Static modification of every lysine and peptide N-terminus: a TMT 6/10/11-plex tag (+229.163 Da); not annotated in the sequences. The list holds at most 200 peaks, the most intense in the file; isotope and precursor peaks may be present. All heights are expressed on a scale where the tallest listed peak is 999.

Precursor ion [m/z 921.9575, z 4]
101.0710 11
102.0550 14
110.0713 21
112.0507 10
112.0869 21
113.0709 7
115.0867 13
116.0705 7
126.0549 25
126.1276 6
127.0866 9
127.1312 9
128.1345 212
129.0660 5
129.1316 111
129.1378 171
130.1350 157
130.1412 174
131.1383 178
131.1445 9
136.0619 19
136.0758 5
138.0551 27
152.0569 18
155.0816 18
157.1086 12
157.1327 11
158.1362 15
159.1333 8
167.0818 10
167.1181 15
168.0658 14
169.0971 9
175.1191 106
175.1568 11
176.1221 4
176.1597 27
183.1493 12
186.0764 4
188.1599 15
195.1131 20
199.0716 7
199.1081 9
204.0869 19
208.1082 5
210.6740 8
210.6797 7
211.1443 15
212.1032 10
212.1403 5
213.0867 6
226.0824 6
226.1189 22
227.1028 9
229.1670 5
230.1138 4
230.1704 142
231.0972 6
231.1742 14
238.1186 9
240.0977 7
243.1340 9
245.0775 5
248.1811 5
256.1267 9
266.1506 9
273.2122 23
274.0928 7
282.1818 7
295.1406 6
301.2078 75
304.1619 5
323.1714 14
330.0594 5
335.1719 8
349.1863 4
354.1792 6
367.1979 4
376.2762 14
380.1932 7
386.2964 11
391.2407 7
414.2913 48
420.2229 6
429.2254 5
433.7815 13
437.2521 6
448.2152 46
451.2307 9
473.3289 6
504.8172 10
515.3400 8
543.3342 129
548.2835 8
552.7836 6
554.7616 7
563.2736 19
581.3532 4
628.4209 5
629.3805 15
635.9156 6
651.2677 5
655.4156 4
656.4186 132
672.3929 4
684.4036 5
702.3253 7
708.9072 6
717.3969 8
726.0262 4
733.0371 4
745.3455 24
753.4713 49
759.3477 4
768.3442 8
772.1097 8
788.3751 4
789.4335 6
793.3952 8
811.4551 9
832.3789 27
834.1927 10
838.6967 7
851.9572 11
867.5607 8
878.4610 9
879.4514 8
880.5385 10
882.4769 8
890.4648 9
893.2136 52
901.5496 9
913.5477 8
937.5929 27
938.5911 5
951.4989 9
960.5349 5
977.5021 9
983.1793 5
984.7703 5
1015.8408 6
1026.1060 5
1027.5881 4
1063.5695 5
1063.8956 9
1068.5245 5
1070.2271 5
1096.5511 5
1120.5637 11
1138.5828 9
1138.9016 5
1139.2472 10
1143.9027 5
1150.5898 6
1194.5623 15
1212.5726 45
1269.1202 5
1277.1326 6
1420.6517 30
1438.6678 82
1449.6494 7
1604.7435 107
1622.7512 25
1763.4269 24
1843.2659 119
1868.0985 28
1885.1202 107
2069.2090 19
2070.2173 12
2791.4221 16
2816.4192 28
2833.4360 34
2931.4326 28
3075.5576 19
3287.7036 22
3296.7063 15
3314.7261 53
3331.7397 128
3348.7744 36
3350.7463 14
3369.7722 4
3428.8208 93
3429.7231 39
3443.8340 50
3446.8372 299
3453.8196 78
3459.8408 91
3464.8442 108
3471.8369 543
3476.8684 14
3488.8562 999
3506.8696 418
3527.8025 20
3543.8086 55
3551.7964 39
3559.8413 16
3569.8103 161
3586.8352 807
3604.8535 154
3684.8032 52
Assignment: ALELPLAASSIPRPRT(+79.97)PS(+79.97)PESHRSPAEGSER (outside chance) or ALELPLAAS(+79.97)SIPRPRTPS(+79.97)PESHRSPAEGSER (outside chance) or ALELPLAASS(+79.97)IPRPRTPS(+79.97)PESHRSPAEGSER (outside chance) or ALELPLAAS(+79.97)SIPRPRT(+79.97)PSPESHRSPAEGSER (outside chance)
The peaks do not settle the modification site.
Precursor neutral mass: 3683.801 Da
Peak identities for the leading candidate: reporter ion = 128.13, reporter ion = 131.14, reporter ion = 130.14, reporter ion = 129.14, reporter ion = 130.14, tag ion = 230.17, b4+ = 656.42, b3+ = 543.33, reporter ion = 129.13, b16-H3PO4+ = 1885.12, y15-H3PO4+ = 1604.74, y1+ = 175.12, y13+ = 1438.67, b1+ = 301.21, precursor+ = 3684.80, b5+ = 753.47, b2+ = 414.29, y4+ = 448.22, y11+ = 1212.57, y13-H2O+ = 1420.65, y27-H3PO4+ = 2931.43, b7+ = 937.59, y8+ = 832.38, y7+ = 745.35, a1+ = 273.21, Imm-H = 110.07, Imm-R-NH3 = 112.09, y10++ = 563.27, y11-H2O+ = 1194.56, tag ion iso1 = 231.17, Imm-E = 102.06, y1-H2O+ = 157.11, a2+ = 386.30, reporter ion = 131.14, b15++ = 901.55, reporter ion = 127.13, a3+ = 515.34, y10-NH3++ = 554.76, reporter ion = 126.13, b7+ iso1 = 938.59, y2+ = 304.16, a4+ = 628.42, y1+ iso1 = 176.12

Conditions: Sample organism: Homo sapiens. Conditions of this sample: strain: SPC2 induced pluripotent stem cell line; material: iPSC-derived alveolar epithelial type 2 cells; time: day 113 of differentiation; medium: CK+DCI medium, 3D Matrigel alveolospheres. Proteolysis: trypsin. Instrument for these spectra: Q Exactive HF-X. Processing: isotope clusters collapsed and converted to charge 1; other peaks left as measured.